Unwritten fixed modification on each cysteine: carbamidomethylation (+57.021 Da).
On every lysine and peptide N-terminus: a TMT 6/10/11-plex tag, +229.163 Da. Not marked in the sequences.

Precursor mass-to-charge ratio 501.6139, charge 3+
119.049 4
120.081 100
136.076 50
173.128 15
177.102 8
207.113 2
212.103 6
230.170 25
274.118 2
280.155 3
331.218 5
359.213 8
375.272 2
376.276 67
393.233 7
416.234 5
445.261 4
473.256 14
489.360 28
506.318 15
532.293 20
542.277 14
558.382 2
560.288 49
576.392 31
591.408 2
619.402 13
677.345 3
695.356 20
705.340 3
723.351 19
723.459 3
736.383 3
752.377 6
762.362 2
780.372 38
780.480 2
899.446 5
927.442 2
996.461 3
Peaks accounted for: 376.28: y1; 489.36: y2; 576.39: y3; 723.46: y4; 780.48: y5; 359.21: b1; 416.23: b2; 473.26: b3; 560.29: b4; 723.35: b5; 780.37: b6; 927.44: b7; 558.38: y3-H2O; 542.28: b4-H2O; 705.34: b5-H2O; 762.36: b6-H2O; 996.46: b8-H2O; 331.22: a1; 445.26: a3; 532.29: a4; 695.36: a5; 752.38: a6; 899.45: a7; 120.08: immonium F; 136.08: immonium Y; 230.17: intact tag
Plausible peptides:
  EGGSYGFSLK 0.99
Chemical formula: C63[13C]8H109N13[15N]2O20
Backbone bonds with an ion: 9 of 9
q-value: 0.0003
From protein: Na(+)/H(+) exchange regulatory cofactor NHE-RF3 (PDZK1, Q5T2W1)
Protein's organism: Homo sapiens
Precursor neutral mass: 1501.820 Da

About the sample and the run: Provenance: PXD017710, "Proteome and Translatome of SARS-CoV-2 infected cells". The sample was obtained from Homo sapiens. Experimental condition: run type: fraction series; material: cells; fraction: 5. Digested with trypsin. The instrument was Q Exactive HF, and the fragmentation method was HCD.